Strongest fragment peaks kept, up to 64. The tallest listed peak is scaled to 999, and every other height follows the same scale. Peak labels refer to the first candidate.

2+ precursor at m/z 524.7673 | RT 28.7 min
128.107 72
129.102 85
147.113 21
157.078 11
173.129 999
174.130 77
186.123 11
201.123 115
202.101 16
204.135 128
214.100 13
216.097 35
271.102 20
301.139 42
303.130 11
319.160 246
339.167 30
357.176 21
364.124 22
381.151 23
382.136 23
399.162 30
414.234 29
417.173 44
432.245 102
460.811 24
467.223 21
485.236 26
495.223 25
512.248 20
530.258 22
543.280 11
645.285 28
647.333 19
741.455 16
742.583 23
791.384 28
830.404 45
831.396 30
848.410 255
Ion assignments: 147.113 y1 +K | 204.135 y2 +G | 319.160 y3 +N(+0.98) | 432.245 y4 +I | 647.333 y6 +SQ | 791.384 y8 +GS | 848.410 y9 +G | 201.123 b2 +TV | 129.102 y1-H2O | 186.123 y2-H2O | 414.234 y4-H2O | 543.280 y5-NH3 | 830.404 y9-H2O | 173.129 a2 | 216.097 int. SQ | 303.130 int. SSQ | 357.176 int. QIN(+0.98) | 174.130 a2 isotope
Peptide matches: {"TVGGSSQIN(+0.98)GK": "confident"}
Elemental formula: C42H73N13O18; Theoretical neutral mass: 1047.5197 Da; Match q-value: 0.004; Measured neutral mass: 1047.520 Da; Residues whose order the peaks leave open: T1-V2, G4-S5, S6-Q7

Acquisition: Species sampled: Cercospora armoraciae. The sample: material: hyphal exudate droplets; medium: potato dextrose agar; time: 20 days growth. The protein sample was treated with trypsin for digestion. The mass spectrometer used for acquisition was Orbitrap Fusion Lumos.